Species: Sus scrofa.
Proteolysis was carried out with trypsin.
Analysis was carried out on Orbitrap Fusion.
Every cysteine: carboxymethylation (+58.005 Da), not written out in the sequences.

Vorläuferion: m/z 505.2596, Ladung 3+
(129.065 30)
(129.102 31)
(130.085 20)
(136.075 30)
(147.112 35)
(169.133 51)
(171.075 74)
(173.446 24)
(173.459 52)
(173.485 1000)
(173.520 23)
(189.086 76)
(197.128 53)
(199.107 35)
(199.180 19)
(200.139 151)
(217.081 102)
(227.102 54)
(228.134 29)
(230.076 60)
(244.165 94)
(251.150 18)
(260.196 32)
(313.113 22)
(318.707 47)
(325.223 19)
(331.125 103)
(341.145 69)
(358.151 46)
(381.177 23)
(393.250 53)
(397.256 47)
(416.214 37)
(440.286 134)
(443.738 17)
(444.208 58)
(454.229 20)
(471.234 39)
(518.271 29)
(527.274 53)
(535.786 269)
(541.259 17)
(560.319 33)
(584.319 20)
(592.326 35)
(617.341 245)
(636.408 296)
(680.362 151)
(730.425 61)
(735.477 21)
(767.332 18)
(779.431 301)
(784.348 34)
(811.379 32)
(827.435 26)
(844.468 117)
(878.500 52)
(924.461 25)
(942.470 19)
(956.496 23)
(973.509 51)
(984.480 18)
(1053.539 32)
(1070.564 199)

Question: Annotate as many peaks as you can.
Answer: y1 +K 147.112; y2 +L 260.196; y3 +H 397.256; y4 +Y 560.319; y5 +G 617.341; y6 +L 730.425; y7 +N 844.468; y8 +E 973.509; y9 +P 1070.564; y9(2+) 535.786; y10(2+) +L 592.326; b2 +TD 217.081; b3 +N 331.125; b4 +L 444.208; b5 +P 541.259; b7 +EN 784.348; y1-H2O 129.102; y1-NH3 130.085; y7-NH3 827.435; y9-NH3 1053.539; y9-NH3(2+) 527.274; b3-H2O 313.113; a2 189.086; a4 416.214; internal PEN 341.145; internal GYH 358.151; internal NLPE 454.229; internal LGYH 471.234; imm(Y) 136.075

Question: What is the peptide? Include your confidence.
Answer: TDNLPENLGYHLK [almost certain, 99%]

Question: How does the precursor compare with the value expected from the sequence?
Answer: Expected m/z 505.2597; deviation -0.2 ppm.